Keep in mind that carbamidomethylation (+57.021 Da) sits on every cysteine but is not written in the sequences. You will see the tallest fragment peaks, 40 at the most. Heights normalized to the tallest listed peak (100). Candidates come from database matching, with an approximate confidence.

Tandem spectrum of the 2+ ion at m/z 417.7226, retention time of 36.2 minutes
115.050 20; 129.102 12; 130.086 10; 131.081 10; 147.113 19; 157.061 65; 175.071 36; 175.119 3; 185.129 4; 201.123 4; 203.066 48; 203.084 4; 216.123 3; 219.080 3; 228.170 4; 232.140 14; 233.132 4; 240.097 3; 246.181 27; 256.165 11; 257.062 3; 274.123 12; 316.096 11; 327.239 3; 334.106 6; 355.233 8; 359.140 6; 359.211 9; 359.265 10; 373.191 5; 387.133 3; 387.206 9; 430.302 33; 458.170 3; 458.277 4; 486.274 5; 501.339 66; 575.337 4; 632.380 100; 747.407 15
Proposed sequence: SDMAAIVK (99%)
Mods: none; Formula: C35H63N9O12S; Precursor mass error: -1.2 ppm; Taxon: Homo sapiens; Residues whose order the peaks leave open: none
Peak labels: 147.113 [y1] | 246.181 [y2] | 359.265 [y3] | 430.302 [y4] | 501.339 [y5] | 632.380 [y6] | 747.407 [y7] | 203.066 [b2] | 334.106 [b3] | 129.102 [y1-H2O] | 130.086 [y1-NH3] | 228.170 [y2-H2O] | 316.096 [b3-H2O] | 387.133 [b4-H2O] | 458.170 [b5-H2O] | 175.071 [a2] | 185.129 [internal-AI] | 203.084 [internal-MA] | 256.165 [internal-AAI] | 274.123 [internal-MAA] | 355.233 [internal-AAIV] | 387.206 [internal-MAAI]

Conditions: The sample was prepared from Homo sapiens. MS/MS fragmentation: HCD.